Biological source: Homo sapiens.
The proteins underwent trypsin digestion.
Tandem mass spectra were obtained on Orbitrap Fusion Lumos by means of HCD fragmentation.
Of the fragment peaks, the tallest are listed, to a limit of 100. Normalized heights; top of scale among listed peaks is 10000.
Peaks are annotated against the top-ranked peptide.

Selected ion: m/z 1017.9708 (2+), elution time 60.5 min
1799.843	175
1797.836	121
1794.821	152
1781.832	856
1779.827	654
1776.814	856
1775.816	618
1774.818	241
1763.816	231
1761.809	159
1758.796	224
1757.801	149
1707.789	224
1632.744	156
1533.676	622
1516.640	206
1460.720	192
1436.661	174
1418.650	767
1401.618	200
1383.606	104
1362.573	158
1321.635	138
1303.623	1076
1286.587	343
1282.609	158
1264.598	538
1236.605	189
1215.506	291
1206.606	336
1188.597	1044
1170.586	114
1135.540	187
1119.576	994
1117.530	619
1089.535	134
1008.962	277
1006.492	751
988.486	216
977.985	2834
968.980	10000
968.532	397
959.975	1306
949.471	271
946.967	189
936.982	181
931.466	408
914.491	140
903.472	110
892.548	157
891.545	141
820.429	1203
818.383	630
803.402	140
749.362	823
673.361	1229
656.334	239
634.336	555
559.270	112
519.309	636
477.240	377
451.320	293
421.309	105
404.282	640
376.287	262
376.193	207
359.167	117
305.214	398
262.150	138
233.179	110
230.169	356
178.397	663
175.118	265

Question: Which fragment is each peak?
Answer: y1 +R (175.118), y2 +S (262.150), y3 +N (376.193), y4 +T (477.240), y6 +PV (673.361), y7 +F (820.429), y8 +E (949.471), y9 +G (1006.492), y10 +L (1119.576), y13 +DDS(ph) (1516.640), b1 +(tmtpro)-V (404.282), b2 +D (519.309), b3 +D (634.336), b4 +D (749.362), b8 (1215.506), b9 +F (1362.573), y3-NH3 (359.167), y6-NH3 (656.334), y7-NH3 (803.402), y11-H3PO4 (1188.597), y12-H3PO4 (1303.623), y13-H3PO4 (1418.650), y14-H3PO4 (1533.676), b5-H3PO4 (818.383), b6-H3PO4 (931.466), b7-H3PO4 (988.486), b8-H3PO4 (1117.530), b9-H3PO4 (1264.598), b11-H3PO4 (1460.720), a1 (376.287), parent-H3PO4(2+) (968.980), parent-H2O(2+) (1008.962), cleaved tag (305.214)

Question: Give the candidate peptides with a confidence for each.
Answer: (tmtpro)-VDDDS(ph)LGEFPVTNSR (99%)

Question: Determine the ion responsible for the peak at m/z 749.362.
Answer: The peak at m/z 749.362 is the ion b4, which here means the first 4 residues (VDDD), charge 1+.

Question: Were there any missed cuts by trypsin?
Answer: None present.